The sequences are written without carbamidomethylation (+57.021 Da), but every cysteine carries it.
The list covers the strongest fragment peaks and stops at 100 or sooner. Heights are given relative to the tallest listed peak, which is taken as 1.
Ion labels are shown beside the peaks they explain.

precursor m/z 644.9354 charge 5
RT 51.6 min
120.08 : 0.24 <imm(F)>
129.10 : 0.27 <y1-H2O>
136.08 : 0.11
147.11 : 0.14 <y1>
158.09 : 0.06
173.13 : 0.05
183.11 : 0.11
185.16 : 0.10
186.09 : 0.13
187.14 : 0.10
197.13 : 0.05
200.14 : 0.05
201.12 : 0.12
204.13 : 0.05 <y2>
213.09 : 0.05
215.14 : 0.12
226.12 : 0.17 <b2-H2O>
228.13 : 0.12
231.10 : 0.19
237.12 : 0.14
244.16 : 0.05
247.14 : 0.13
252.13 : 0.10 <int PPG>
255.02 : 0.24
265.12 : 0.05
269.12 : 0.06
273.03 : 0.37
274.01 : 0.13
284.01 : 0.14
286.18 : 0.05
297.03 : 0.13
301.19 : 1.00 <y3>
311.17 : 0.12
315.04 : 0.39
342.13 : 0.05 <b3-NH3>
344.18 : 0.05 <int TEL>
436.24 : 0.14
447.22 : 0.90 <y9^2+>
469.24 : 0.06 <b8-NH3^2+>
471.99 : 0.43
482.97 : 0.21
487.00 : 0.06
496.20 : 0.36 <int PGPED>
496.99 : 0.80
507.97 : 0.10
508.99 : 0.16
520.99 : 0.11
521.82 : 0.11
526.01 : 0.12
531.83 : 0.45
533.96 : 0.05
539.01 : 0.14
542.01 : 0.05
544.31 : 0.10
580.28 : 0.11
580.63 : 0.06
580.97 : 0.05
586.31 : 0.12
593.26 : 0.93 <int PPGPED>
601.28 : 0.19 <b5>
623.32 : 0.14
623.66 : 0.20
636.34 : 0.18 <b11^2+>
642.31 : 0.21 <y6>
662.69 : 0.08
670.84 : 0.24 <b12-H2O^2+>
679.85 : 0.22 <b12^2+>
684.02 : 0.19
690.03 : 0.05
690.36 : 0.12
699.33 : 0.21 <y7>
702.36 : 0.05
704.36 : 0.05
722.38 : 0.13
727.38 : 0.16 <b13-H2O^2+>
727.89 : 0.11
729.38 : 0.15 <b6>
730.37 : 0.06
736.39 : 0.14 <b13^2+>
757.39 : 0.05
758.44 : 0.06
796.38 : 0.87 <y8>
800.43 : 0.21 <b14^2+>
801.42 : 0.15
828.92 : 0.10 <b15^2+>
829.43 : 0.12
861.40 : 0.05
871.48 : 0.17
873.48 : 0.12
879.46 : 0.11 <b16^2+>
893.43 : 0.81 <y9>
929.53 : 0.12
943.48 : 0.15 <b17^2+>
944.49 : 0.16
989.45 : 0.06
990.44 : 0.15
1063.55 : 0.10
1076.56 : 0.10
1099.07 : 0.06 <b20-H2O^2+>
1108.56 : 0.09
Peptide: DKDEIKPQGFISLQGTQVTELPPGPEDPGK
ID confidence: 0.99
Formula: C142H226N36O49
Calculated mass: 3219.6299 Da
Mass error: +3.3 ppm
Explained intensity: 47%
Organism: Homo sapiens
Observed mass: 3219.641 Da
Residues the ladder does not order: D1-I5, P7-I11, V18-L21, P25-D27

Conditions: Sample organism: Homo sapiens. Digestion enzyme: trypsin. Fragmented by HCD.